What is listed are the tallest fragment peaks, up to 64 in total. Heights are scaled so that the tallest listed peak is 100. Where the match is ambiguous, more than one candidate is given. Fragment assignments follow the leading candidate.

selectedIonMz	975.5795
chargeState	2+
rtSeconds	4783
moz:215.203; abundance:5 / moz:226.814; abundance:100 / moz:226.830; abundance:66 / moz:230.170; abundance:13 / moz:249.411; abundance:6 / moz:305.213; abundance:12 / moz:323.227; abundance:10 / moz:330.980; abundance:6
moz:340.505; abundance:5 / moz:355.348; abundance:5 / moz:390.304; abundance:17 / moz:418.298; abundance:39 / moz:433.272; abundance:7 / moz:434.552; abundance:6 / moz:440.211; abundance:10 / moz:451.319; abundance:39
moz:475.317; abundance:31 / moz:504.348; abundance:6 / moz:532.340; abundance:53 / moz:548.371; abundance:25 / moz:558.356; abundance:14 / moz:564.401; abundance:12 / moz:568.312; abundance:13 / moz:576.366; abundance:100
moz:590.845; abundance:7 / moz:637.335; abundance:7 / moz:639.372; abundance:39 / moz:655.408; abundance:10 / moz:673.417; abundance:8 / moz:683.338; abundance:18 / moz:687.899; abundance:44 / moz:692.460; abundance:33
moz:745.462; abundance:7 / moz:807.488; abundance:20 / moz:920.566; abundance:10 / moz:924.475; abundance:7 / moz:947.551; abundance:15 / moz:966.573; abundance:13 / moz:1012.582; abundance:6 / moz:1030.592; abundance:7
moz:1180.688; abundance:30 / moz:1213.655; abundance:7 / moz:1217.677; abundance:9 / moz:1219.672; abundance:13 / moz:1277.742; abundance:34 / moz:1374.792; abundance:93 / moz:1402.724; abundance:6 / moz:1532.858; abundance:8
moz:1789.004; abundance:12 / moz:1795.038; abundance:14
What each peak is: 305.213 [whole tag], 390.304 [a(1)], 418.298 [b(1)], 451.319 [y(1)], 475.317 [b(2)], 548.371 [a(3)], 558.356 [b(3)-H2O], 564.401 [y(2)], 568.312 [internal PPPYL], 576.366 [b(3)], 590.845 [y(7)^2], 639.372 [y(8)^2], 655.408 [b(4)-H2O], 673.417 [b(4)], 683.338 [internal PPPYLD], 687.899 [y(9)^2], 692.460 [y(3)], 807.488 [y(4)], 920.566 [y(5)], 966.573 [p-H2O^2], 1012.582 [b(7)-H2O], 1030.592 [b(7)], 1180.688 [y(7)], 1277.742 [y(8)], 1374.792 [y(9)], 1532.858 [y(11)]
Interpretation: [TMTpro]-LGTPPPYLDQLK[TMTpro]
Chance of being right: 0.99
Formula: C79[13C]14H150N16[15N]4O24
Monoisotopic mass: 1949.1483 Da
Precursor mass error: -2.0 ppm
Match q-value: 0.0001
From protein: Secreted protein (Bd3572, Q6MHH2)
Location: 347-358
Protein's organism: Bdellovibrio bacteriovorus
Measured neutral mass: 1949.144 Da
Order not fixed by the main ion series: P6-Y7

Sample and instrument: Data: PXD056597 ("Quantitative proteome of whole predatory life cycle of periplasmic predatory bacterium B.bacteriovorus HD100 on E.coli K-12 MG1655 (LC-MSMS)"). The biological material was derived from Bdellovibrio bacteriovorus HD100. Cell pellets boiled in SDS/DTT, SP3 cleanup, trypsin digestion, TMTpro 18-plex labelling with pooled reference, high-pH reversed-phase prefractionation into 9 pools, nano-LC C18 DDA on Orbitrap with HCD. Experimental condition: strain: HD100 and K-12 MG1655; material: cell pellet; genotype: wild type; medium: Ca/HEPES buffer. For digestion, trypsin was used. Tandem mass spectra were obtained on Orbitrap Fusion Lumos.